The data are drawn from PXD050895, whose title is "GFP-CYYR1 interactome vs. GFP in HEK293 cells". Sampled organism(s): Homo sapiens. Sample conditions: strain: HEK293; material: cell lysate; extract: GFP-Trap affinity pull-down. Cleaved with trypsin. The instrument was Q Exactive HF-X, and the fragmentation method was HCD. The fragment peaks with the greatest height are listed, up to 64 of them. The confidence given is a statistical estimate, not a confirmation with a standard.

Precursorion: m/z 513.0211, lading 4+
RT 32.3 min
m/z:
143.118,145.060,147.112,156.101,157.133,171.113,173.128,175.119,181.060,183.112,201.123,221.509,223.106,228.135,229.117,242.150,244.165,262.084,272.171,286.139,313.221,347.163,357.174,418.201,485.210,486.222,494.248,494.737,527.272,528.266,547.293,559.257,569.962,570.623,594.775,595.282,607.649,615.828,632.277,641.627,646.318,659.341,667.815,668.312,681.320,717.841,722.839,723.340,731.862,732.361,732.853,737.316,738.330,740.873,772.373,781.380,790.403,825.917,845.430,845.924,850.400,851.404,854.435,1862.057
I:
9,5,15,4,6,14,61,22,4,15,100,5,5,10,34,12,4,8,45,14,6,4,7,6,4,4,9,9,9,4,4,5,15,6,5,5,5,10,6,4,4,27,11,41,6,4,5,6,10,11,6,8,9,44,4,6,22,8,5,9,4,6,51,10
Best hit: IDIGAVYSHRPNQHNTVK
Probability correct: 99%
Lower-ranked matches: none in contention
Modified residues: none; Theoretical neutral mass: 2048.0552 Da; Bond coverage: 9 of 17; Protein match: DNA primase small subunit (PRIM1, P49642); Protein positions: 78-95; Taxon: Homo sapiens; Residues the ladder does not order: I1-D2, R10-V17
Assigned peaks:
m/z 201.123: a2
m/z 854.435: y15^2
m/z 740.873: y12^2
m/z 229.117: b2
m/z 659.341: y11^2
m/z 790.403: y13^2
m/z 569.962: y15^3
m/z 147.112: y1
m/z 171.113: int. IG
m/z 286.139: int. DIG
m/z 242.150: int. IGA
m/z 732.361: y12-NH3^2
m/z 228.135: int. GAV
m/z 615.828: y10^2
m/z 731.862: y12-H2O^2
m/z 494.248: y12^3
m/z 527.272: y13^3
m/z 845.924: y15-NH3^2
m/z 143.118: int. IG-CO
m/z 825.917: y14^2
m/z 357.174: int. DIGA
m/z 607.649: y16^3
m/z 845.430: y15-H2O^2
m/z 547.293: y9^2